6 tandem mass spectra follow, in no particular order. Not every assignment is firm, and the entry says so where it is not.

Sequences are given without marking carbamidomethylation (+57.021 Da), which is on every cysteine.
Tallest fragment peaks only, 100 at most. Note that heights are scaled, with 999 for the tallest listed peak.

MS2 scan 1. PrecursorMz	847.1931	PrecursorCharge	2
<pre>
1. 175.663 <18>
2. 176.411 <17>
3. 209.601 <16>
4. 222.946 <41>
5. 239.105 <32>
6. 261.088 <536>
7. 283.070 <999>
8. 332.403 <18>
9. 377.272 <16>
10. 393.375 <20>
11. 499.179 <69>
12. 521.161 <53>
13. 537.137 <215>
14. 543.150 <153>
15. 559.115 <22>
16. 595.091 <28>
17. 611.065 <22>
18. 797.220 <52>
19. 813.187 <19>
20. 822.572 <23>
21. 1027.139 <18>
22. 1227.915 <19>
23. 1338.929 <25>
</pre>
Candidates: not identified

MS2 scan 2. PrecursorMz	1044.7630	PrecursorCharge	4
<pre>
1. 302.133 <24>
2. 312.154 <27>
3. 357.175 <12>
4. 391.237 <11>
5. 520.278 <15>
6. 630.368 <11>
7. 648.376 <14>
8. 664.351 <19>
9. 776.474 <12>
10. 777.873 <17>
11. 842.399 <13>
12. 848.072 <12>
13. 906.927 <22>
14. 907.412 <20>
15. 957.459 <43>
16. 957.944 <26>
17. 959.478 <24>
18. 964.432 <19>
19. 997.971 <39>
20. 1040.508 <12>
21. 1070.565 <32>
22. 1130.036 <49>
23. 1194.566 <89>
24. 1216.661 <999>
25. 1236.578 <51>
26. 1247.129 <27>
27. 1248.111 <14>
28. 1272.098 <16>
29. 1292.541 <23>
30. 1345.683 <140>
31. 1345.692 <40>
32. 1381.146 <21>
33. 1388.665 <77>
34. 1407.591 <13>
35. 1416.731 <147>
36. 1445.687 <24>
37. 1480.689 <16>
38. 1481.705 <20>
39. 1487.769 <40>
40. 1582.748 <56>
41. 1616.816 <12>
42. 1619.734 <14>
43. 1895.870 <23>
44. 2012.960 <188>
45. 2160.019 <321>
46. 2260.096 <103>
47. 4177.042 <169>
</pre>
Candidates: {"VSCTCTRVPVLDGHTETVFVETAEAAEPEDVKKEMLK": 0.99}
Chemical formula: C178H291N47O62S3
Calculated monoisotopic mass: 4175.0225 Da
Explained intensity: 79%
Backbone bonds with an ion: 20 of 36
Stretches of unproven order: V1-V8, P9-D12, T22-A23, P28-V31, M35-K37
Peak labels: internal ETA 302.13, y3 391.24, y4 520.28, y5-H2O 630.37, y5 648.38, y11-H2O²⁺ 664.35, y6 776.47, b15²⁺ 842.40, b16²⁺ 906.93, b17²⁺ 957.46, y17²⁺ 959.48, b8 964.43, b18-H2O²⁺ 997.97, parent-NH3⁴⁺ 1040.51, b20²⁺ 1130.04, b21²⁺ 1194.57, y10 1216.66, b22-NH3²⁺ 1236.58, y22²⁺ 1247.13, b23-NH3²⁺ 1272.10, y11 1345.69, b12 1388.67, y12 1416.73, b13 1445.69, b27²⁺ 1480.69, y13 1487.77, b14 1582.75, y14 1616.82, b17-H2O 1895.87, b18 2012.96, b19 2160.02

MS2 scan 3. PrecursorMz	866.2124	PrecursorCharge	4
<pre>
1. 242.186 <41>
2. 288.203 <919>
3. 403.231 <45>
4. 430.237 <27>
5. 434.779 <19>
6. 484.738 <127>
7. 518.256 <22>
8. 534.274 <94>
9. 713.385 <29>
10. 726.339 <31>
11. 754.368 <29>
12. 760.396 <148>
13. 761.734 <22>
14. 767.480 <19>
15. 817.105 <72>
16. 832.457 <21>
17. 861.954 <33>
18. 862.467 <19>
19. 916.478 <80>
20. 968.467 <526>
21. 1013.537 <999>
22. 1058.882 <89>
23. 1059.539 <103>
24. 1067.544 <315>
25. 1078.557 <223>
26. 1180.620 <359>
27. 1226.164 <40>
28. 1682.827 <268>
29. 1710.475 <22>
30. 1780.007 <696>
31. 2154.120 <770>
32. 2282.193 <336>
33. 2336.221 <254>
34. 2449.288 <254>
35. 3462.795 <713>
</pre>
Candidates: unknown

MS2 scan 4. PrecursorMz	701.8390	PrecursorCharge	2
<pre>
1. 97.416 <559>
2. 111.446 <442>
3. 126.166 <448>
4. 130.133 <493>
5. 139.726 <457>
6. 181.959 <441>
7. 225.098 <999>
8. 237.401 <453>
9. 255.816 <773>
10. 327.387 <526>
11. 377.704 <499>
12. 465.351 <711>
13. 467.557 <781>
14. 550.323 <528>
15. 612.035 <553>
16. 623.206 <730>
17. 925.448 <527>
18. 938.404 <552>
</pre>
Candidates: no reliable match

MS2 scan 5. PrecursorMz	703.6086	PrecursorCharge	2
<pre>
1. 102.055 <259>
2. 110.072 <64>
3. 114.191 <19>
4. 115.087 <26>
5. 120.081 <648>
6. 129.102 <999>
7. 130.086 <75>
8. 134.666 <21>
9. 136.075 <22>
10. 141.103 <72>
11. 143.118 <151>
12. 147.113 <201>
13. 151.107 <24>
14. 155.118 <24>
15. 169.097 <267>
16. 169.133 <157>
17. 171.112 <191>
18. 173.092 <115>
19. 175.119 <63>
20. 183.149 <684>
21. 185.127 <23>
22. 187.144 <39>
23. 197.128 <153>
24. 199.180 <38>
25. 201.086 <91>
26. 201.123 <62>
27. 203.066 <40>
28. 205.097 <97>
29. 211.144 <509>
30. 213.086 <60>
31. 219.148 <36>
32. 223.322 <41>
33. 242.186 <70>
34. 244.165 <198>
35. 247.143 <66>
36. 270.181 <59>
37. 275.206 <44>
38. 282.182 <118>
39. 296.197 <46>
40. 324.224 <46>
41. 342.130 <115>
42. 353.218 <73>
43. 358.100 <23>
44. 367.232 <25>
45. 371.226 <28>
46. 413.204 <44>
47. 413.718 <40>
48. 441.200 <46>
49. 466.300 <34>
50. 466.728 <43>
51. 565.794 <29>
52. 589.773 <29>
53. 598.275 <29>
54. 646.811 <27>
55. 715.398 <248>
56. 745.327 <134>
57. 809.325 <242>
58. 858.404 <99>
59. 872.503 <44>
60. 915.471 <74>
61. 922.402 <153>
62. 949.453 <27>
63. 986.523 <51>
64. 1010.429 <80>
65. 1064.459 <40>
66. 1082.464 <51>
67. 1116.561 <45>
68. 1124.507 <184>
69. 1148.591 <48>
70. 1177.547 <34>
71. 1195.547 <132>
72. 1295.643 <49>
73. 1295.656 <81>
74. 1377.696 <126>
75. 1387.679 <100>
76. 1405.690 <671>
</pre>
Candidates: no confident match

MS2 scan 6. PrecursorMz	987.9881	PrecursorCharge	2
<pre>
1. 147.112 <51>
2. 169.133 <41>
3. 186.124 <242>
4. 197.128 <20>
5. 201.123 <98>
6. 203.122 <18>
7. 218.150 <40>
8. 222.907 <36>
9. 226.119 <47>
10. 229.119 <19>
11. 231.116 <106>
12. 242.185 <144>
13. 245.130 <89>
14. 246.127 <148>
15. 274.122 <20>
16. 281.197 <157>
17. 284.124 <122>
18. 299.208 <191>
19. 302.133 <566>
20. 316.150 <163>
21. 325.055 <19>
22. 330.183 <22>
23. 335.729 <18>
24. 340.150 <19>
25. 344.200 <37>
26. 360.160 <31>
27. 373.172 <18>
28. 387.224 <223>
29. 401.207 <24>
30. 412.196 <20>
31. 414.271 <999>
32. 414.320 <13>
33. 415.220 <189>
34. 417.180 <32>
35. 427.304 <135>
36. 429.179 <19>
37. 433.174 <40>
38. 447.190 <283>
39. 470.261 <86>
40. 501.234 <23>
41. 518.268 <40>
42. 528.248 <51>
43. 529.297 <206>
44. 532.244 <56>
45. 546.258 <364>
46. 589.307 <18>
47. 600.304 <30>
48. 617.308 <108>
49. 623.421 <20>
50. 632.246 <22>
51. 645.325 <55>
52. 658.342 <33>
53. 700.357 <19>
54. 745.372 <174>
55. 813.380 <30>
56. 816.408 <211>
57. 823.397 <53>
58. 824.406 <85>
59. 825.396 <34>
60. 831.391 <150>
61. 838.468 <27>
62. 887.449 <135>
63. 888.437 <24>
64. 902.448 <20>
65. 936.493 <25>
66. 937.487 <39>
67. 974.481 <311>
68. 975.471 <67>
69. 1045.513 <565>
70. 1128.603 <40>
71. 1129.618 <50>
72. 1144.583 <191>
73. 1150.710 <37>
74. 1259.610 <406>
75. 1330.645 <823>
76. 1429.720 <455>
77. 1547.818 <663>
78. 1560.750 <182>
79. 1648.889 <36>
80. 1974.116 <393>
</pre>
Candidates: unknown

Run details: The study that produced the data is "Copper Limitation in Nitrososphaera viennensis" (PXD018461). Species of origin: Nitrososphaera viennensis EN76. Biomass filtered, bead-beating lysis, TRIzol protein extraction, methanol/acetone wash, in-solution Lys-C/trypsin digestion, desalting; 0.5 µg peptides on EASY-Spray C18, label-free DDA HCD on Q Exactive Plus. The protease used was trypsin. Instrument of acquisition: Q Exactive Plus. The software merged each recognised isotope cluster into one peak at charge 1.